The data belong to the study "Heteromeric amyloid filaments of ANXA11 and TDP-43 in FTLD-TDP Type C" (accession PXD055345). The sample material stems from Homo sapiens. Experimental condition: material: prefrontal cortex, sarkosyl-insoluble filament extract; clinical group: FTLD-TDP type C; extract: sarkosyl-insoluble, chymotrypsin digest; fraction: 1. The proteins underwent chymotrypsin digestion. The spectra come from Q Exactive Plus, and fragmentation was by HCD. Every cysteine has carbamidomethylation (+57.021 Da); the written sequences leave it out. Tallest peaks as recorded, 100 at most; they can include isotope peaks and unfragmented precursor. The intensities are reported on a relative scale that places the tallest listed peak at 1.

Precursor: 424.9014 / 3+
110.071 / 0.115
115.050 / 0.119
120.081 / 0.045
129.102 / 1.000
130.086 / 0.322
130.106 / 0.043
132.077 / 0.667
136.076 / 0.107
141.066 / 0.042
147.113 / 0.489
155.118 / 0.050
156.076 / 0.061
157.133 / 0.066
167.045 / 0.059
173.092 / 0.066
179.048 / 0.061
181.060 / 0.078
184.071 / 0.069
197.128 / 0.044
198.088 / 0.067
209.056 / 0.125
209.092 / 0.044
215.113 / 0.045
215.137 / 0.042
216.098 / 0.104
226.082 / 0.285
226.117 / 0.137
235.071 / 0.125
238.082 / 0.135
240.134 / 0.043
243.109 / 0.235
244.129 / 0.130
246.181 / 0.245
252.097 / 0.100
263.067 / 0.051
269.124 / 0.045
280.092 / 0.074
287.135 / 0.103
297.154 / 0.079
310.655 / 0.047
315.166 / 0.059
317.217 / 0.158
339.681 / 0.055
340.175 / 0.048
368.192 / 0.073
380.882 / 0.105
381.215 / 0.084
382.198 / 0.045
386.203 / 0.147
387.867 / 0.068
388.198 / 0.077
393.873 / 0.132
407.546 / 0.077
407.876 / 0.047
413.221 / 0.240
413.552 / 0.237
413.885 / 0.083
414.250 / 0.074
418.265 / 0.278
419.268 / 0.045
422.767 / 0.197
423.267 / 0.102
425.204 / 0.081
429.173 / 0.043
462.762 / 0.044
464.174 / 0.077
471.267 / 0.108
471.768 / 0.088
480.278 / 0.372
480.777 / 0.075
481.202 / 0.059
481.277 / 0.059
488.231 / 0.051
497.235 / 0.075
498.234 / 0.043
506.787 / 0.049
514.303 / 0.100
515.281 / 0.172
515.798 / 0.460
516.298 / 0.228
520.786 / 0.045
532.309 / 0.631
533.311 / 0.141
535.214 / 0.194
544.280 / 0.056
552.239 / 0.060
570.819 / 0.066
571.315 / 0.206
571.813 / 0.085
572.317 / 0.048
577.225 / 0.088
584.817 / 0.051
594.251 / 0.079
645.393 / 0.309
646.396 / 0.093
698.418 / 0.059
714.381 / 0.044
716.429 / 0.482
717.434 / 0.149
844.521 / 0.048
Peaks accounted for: 147.11 is y1+ +K; 246.18 is y2+ +V; 317.22 is y3+ +A; 418.27 is y4+ +T; 532.31 is y5+ +N; 645.39 is y6+ +I; 716.43 is y7+ +A; 844.52 is y8+ +K; 422.77 is y8++; 480.28 is y9++ +D; 515.80 is y10++ +A; 243.11 is b2+ +NQ; 429.17 is b4+ +AD; 129.10 is y1-H2O+; 130.09 is y1-NH3+; 514.30 is y5-H2O+; 515.28 is y5-NH3+; 698.42 is y7-H2O+; 414.25 is y8-NH3++; 506.79 is y10-H2O++; 570.82 is y11-H2O++; 571.32 is y11-NH3++; 226.08 is b2-NH3+; 215.11 is a2+; 173.09 is TA internal; 198.09 is NT-H2O internal; 216.10 is NT internal; 244.13 is DK internal; 269.12 is NTA-H2O internal; 287.14 is NTA internal; 315.17 is ADK internal; 386.20 is ADKA internal; 130.11 is y1-H2O+ isotope; 419.27 is y4+ isotope; 423.27 is y8++ isotope; 480.78 is y9++ isotope; 481.28 is y9++ 2nd isotope; 516.30 is y10++ isotope; 533.31 is y5+ isotope; 571.81 is y11-NH3++ isotope; 572.32 is y11-NH3++ 2nd isotope; 646.40 is y6+ isotope; 717.43 is y7+ isotope
Peptide: NQADKAINTAVK
How sure: very strong
Competing matches: none found
PTMs: none
Elemental formula: C53H93N17O19
Theoretical neutral mass: 1271.6834 Da
Intensity explained: 61%
Bonds covered: 10 of 11
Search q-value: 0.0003
Protein's organism: Homo sapiens
Cleavage: one end was not made by the enzyme
Order not shown by the fragments: N1-Q2